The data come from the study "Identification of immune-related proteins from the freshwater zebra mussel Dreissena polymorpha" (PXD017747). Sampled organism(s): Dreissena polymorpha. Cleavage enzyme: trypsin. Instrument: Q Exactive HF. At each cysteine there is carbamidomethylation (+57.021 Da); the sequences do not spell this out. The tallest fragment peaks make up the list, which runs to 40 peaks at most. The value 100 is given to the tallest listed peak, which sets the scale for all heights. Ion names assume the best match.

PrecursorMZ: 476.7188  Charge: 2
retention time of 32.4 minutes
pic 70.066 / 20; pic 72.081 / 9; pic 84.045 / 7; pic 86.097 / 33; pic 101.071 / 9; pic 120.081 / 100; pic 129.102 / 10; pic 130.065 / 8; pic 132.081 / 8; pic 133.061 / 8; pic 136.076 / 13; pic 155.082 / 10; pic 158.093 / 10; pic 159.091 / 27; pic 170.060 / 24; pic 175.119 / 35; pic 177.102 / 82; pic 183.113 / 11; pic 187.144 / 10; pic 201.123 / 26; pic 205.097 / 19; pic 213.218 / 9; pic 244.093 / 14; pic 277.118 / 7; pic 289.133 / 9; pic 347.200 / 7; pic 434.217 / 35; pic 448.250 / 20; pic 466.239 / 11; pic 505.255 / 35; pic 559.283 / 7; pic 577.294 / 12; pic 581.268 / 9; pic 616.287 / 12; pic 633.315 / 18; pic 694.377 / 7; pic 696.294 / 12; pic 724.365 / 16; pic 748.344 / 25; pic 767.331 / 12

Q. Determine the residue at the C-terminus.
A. Arginine (R)

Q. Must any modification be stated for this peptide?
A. No, nothing to report.

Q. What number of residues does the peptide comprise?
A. Residue count: 9.

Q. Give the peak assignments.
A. y1 +R (175.119), y4 +GAM (434.217), y5 +A (505.255), y6 +Q (633.315), y7 +D (748.344), b2 +GF (205.097), y1-NH3 (158.093), y2-NH3 (289.133), y6-NH3 (616.287), a2 (177.102), int(DQ) (244.093), immonium Q-NH3 (84.045), immonium Q (101.071), immonium F (120.081)

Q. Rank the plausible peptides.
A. GFDQAGAMR, probability 0.99

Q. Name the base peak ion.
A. The ion immonium F accounts for m/z 120.081: the immonium ion of phenylalanine.

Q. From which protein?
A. beta-N-acetylhexosaminidase (DPMN_001001, A0A9D4MGY9), residues 572 to 580.